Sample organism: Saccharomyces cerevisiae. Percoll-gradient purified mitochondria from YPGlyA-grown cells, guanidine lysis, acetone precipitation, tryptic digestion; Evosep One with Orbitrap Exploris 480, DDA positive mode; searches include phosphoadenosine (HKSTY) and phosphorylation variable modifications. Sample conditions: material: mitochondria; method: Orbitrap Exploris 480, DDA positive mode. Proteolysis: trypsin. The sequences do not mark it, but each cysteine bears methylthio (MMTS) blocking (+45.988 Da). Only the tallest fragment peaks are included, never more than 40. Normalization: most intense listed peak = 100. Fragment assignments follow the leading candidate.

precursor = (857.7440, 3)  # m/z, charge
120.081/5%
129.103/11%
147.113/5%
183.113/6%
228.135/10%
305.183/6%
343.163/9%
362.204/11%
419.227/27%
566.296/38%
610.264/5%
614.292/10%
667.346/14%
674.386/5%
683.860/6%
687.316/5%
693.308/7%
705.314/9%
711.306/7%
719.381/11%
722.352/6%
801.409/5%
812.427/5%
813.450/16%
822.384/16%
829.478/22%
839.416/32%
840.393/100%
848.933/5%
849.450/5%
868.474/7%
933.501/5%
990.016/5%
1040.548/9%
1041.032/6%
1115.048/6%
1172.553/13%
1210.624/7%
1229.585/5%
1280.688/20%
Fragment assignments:
- y1-H2O, 129.103
- y1, 147.113
- b2, 228.135
- b3, 343.163
- y5, 614.292
- y15^2, 868.474
- y17^2, 990.016
- y18^2, 1040.548
- y19^2, 1115.048
- y20^2, 1172.553
- y21^2, 1229.585
- y11, 1280.688
Peptide call: LNDCTNEAQQKPLETLIHENSK
Estimated confidence: good, 90%
Modified residues: only the fixed ones | Formula: C106H175N31O39S2 | Monoisotopic mass: 2570.2105 Da | Precursor mass error: -0.1 ppm | Explained intensity: 22% | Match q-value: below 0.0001 | Stretches of unproven order: N6-E7, A8-K11, P12-I17, H18-S21